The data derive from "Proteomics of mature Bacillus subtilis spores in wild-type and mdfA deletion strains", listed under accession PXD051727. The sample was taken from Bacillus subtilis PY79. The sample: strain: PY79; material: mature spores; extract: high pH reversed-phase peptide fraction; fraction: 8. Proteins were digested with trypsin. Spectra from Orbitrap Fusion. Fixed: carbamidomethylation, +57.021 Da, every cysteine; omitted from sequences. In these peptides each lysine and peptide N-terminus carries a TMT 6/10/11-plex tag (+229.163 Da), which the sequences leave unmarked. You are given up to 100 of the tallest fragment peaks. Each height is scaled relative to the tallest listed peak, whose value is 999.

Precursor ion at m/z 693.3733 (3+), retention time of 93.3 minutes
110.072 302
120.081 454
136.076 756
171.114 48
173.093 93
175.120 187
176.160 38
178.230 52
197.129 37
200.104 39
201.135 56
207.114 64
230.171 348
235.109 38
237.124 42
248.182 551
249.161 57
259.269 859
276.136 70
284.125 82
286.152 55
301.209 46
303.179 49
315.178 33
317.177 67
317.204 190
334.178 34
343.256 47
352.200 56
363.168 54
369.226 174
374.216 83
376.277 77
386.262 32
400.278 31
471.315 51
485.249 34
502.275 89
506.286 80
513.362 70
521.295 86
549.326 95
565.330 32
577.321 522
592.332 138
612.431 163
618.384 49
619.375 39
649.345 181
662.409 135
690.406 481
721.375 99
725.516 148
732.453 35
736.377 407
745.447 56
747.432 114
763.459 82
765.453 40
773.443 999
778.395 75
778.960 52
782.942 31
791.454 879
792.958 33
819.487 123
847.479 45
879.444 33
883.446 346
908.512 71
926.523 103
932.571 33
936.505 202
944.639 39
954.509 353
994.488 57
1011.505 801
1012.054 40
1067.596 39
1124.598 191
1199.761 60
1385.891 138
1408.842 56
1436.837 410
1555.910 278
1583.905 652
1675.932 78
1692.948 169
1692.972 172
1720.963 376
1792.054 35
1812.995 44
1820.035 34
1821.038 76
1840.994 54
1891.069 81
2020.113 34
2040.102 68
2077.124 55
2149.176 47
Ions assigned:
175.120  y1 +R
303.179  y2 +Q
374.216  y3 +A
502.275  y4 +Q
649.345  y5 +F
736.377  y6 +S
883.446  y7 +F
1011.505  y9 +GA
317.204  b1 +S
577.321  b3 +PY
690.406  b4 +L
791.454  b5 +T
954.509  b6 +Y
1067.596  b7 +L
286.152  y2-NH3
485.249  y4-NH3
773.443  b5-H2O
936.505  b6-H2O
386.262  a2
549.326  a3
662.409  a4
763.459  a5
926.523  a6
171.114  LG internal
200.104  QA internal
207.114  FS-CO internal
235.109  FS internal
276.136  FQ internal
334.178  YLG internal
363.168  SFQ internal
120.081  imm. F
136.076  imm. Y
230.171  intact tag
ID: SPYLTYLGAFSFQAQR (good, 90%)
Mass error: +7.0 ppm
Intensity explained: 52%
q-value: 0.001
Observed mass: 2077.098 Da
Residues the ladder does not order: P2-Y3, G8-A9